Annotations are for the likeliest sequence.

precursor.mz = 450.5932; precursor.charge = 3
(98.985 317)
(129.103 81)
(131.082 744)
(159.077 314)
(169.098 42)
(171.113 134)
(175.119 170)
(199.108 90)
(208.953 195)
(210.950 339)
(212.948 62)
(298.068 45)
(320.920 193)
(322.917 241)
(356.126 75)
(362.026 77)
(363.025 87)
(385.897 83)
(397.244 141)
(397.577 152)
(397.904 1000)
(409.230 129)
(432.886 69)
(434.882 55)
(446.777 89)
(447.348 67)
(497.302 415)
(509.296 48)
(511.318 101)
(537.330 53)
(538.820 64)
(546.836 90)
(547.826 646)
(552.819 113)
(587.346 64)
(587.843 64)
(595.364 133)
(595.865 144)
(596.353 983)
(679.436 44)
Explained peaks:
175.12 y1
409.23 y3
537.33 y4
679.44 y5
446.78 y8++
497.30 y9++
547.83 y10++
596.35 y11++
397.90 y11+++
159.08 b2
538.82 y10-H2O++
587.35 y11-H2O++
587.84 y11-NH3++
131.08 a2
169.10 int. AP
171.11 int. PT-CO
199.11 int. PT
Suggested sequence: SAPTTGGVK[+14.0157]KPHR
Confidence in the match: 85%
Other possibilities: SAPTTGGVKK[+14.0157]PHR - 5%
Mods: methylation on K9
Calculated monoisotopic mass: 1348.7575 Da
Matched intensity: 63%
Backbone bonds with an ion: 8 of 12
Precursor neutral mass: 1348.758 Da

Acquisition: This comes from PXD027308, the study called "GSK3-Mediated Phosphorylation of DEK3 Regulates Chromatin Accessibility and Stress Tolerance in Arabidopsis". The analysed material came from Arabidopsis thaliana. The sample: material: seedling nuclei; time: 10 days old; genotype: DEK3 T313A-GFP (phospho-null); treatment: GFP immunoprecipitation; extract: anti-GFP pull-down of cross-linked nuclear extract. Peptides were produced with trypsin as the protease. Instrument = Q Exactive; fragmentation = HCD.